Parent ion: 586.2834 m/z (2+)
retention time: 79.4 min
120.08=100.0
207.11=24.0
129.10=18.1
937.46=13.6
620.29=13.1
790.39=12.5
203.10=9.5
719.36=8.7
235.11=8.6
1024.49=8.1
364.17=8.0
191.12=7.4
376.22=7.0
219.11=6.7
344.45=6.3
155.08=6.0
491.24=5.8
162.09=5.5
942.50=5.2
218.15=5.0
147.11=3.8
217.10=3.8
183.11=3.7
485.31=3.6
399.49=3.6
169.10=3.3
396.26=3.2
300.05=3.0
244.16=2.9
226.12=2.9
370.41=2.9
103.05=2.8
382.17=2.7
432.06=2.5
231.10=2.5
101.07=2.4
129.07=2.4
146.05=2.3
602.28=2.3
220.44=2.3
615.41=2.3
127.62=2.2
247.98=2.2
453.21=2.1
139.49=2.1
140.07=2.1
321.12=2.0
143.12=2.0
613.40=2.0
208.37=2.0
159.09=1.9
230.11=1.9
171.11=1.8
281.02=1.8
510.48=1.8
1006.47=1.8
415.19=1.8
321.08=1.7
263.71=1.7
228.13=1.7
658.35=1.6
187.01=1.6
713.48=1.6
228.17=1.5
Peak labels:
147.11 y1
376.22 y3
491.24 y4
620.29 y5
719.36 y6
790.39 y7
937.46 y8
1024.49 y9
235.11 b2
382.17 b3
453.21 b4
129.10 y1-H2O
602.28 y5-H2O
1006.47 y9-H2O
217.10 b2-H2O
364.17 b3-H2O
207.11 a2
143.12 int AV-CO
171.11 int AV
191.12 int FA-CO
219.11 int FA
230.11 int TQ
101.07 Q immonium
120.08 F immonium
ID: FSFAVEDTQK
Probability: 0.99
Modified residues: none; Theoretical neutral mass: 1170.5557 Da; Bonds covered: 8 of 9; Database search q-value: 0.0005; Peptide ends: one end was not made by the enzyme

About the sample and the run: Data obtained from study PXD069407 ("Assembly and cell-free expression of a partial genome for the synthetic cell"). The sample: material: cell-free expression reaction (PURE system); time: 16 h at 37 °C; extract: tryptic digest. The proteins underwent trypsin digestion. The experiment used Q Exactive as its mass spectrometer.